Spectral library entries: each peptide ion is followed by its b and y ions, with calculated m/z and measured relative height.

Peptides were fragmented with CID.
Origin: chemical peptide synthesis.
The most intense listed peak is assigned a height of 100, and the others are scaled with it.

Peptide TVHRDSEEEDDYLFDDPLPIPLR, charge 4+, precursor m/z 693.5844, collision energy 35
201.123 1 b2
203.775 1 b5+++
288.203 1 y2
298.200 33 y5++
305.159 1 b5++
338.182 1 b3
348.675 1 b6++
361.828 1 b9+++
385.256 19 y3
400.171 1 b10+++
403.268 9 y7++
413.196 1 b7++
438.513 1 b11+++
460.782 3 y8++
477.717 1 b8++
494.283 1 b4
498.340 2 y4
518.295 2 y9++
530.562 1 b13+++
542.239 1 b9++
579.585 4 b14+++
591.830 3 y10++
595.393 100 y5
599.752 2 b10++
609.310 1 b5
617.927 2 b15+++
648.372 3 y11++
656.269 15 b16+++
657.266 7 b11++
688.620 1 b17+++
696.342 1 b6
708.477 3 y6
726.315 61 b18+++
729.903 2 y12++
738.797 9 b12++
758.666 5 b19+++
787.417 2 y13++
795.339 29 b13++
796.361 16 b20+++
805.529 9 y7
812.052 1 y20+++
825.385 1 b7
828.712 1 b21+++
844.930 2 y14++
857.738 2 y21+++
866.406 2 b22+++
868.874 14 b14++
909.451 2 y15++
920.556 2 y8
926.387 12 b15++
954.428 2 b8
973.973 1 y16++
983.901 71 b16++
1032.427 29 b17++
1035.583 2 y9
1082.010 1 y18++
1083.470 1 b9
1088.969 80 b18++
1137.495 1 b19++
1182.652 1 y10
1194.037 3 b20++
1198.497 1 b10
1295.736 1 y11
1299.106 1 b22++
1313.524 1 b11
1476.587 1 b12

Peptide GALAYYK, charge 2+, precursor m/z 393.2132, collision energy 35
129.066 16 b2
147.113 2 y1
242.150 28 b3
310.176 7 y2
313.187 22 b4
329.184 94 y5++
364.703 3 y6++
473.239 43 y3
476.250 5 b5
544.277 94 y4
639.314 5 b6
657.361 100 y5
728.398 1 y6

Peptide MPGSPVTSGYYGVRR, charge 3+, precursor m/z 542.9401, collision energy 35
166.114 1 y2++
175.119 1 y1
229.101 2 b2
244.159 1 y4++
286.122 1 b3
325.690 1 y5++
331.220 1 y2
373.154 6 b4
407.222 1 y6++
430.288 1 y3
435.733 1 y7++
470.207 1 b5
479.249 1 y8++
487.310 1 y4
529.773 5 y9++
569.275 1 b6
579.307 2 y10++
627.833 40 y11++
650.373 1 y5
671.349 11 y12++
699.860 46 y13++
726.851 1 b14++
748.386 100 y14++
757.355 1 b8
813.437 1 y6
814.376 1 b9
870.458 1 y7
957.490 1 y8
977.440 1 b10
1058.538 1 y9
1140.503 1 b11
1157.606 1 y10
1197.525 1 b12
1296.593 1 b13
1341.691 1 y12

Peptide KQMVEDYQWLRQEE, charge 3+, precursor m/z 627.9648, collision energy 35
194.604 1 b3++
244.138 1 b4++
257.161 1 b2
277.103 2 y2
281.135 1 y4++
308.660 1 b5++
337.677 1 y5++
366.173 1 b6++
388.201 3 b3
405.162 4 y3
430.717 8 y6++
447.705 5 b7++
487.270 6 b4
494.746 5 y7++
511.734 19 b8++
561.263 29 y4
576.278 2 y8++
604.774 16 b9++
616.312 9 b5
661.316 25 b10++
674.347 20 y5
698.312 2 y10++
731.339 8 b6
739.366 32 b11++
747.847 1 y11++
803.396 37 b12++
813.367 1 y12++
860.426 23 y6
867.917 100 b13++
877.396 2 y13++
894.403 7 b7
988.485 2 y7
1022.461 9 b8
1151.548 1 y8
1208.541 1 b9
1266.575 1 y9
1321.625 1 b10

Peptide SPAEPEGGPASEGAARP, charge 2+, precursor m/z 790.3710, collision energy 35
256.129 5 b3
272.172 2 y2
343.209 2 y3
385.172 24 b4
414.246 1 y4
428.220 1 y9++
471.267 8 y5
482.225 1 b5
485.241 1 y11++
549.762 1 y12++
598.289 43 y13++
600.310 4 y6
611.267 4 b6
662.810 3 y14++
668.289 3 b7
687.342 7 y7
698.329 4 y15++
725.310 4 b8
732.839 45 b16++
746.855 5 y16++
758.379 2 y8
822.363 1 b9
855.432 14 y9
893.400 3 b10
912.453 10 y10
969.475 17 y11
980.432 1 b11
1098.517 4 y12
1109.475 4 b12
1166.496 1 b13
1195.570 100 y13
1237.533 2 b14
1308.570 3 b15
1324.613 4 y14
1395.650 3 y15
1464.671 1 b16

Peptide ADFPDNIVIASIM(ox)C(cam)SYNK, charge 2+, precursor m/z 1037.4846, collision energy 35
334.140 2 b3
424.219 4 y3
431.193 1 b4
511.251 7 y4
545.239 2 y9++
546.219 2 b5
601.781 1 y10++
651.315 3 y11++
660.262 3 b6
671.282 12 y5
773.346 24 b7
818.317 32 y6
870.918 74 y15++
872.415 38 b8
931.401 20 y7
985.499 42 b9
1001.966 7 y17++
1018.433 78 y8
1056.536 21 b10
1089.470 100 y9
1143.568 10 b11
1202.554 85 y10
1256.652 7 b12
1301.623 78 y11
1403.688 6 b13
1414.707 9 y12
1528.750 6 y13
1563.718 3 b14
1643.777 2 y14
1650.750 1 b15
1740.829 4 y15
1813.813 2 b16
1927.856 2 b17

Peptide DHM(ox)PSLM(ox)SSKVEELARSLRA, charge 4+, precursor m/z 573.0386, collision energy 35
180.124 1 y3++
201.463 2 y5+++
225.142 2 y6+++
246.156 1 y2
249.094 1 b4++
253.093 22 b2
262.836 1 y7+++
301.690 1 y5++
337.209 2 y6++
348.865 1 y9+++
349.152 1 b6++
359.240 1 y3
381.888 9 y10+++
393.751 16 y7++
400.129 10 b3
415.858 1 b11+++
422.670 2 b7++
424.586 3 y11+++
446.272 2 y4
453.597 3 y12+++
458.272 5 y8++
458.872 8 b12+++
466.186 2 b8++
482.607 5 y13+++
497.181 20 b4
509.702 7 b9++
522.793 7 y9++
531.619 9 y14+++
539.581 12 b14+++
572.328 1 y10++
584.213 1 b5
602.373 2 y5
615.294 2 b16+++
623.284 2 b11++
636.375 5 y11++
644.305 3 b17+++
679.687 100 y18+++
679.891 100 y12++
681.999 5 b18+++
687.805 10 b12++
697.297 5 b6
723.407 20 y13++
725.373 3 y19+++
734.033 16 b19+++
752.326 3 b13++
786.494 2 y7
796.925 8 y14++
808.868 1 b14++
844.333 1 b7
844.387 1 b15++
853.467 3 y15++
896.983 2 y16++
915.537 1 y8
922.438 1 b16++
931.365 1 b8
945.509 2 y17++
1018.397 1 b9
1022.496 1 b18++
1044.580 1 y9
1087.556 1 y19++
1143.648 1 y10
1146.492 1 b10

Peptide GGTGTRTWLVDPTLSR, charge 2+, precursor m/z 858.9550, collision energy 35
262.151 1 y2
273.119 1 b4
374.167 1 b5
375.235 1 y3
409.201 1 b8++
465.743 1 b9++
476.283 1 y4
515.277 1 b10++
530.268 1 b6
543.801 1 y9++
572.791 1 b11++
573.336 78 y5
594.325 1 y10++
621.317 1 b12++
631.316 1 b7
672.375 1 y11++
688.362 1 y6
722.899 1 y12++
728.383 1 b14++
751.410 1 y13++
771.899 1 b15++
787.431 1 y7
817.395 1 b8
830.444 5 y15++
900.515 1 y8
930.479 1 b9
1029.548 2 b10
1086.594 1 y9
1144.575 100 b11
1187.642 2 y10
1241.627 1 b12
1342.675 1 b13
1343.743 1 y11
1444.791 1 y12
1455.759 1 b14
1501.812 1 y13
1542.791 1 b15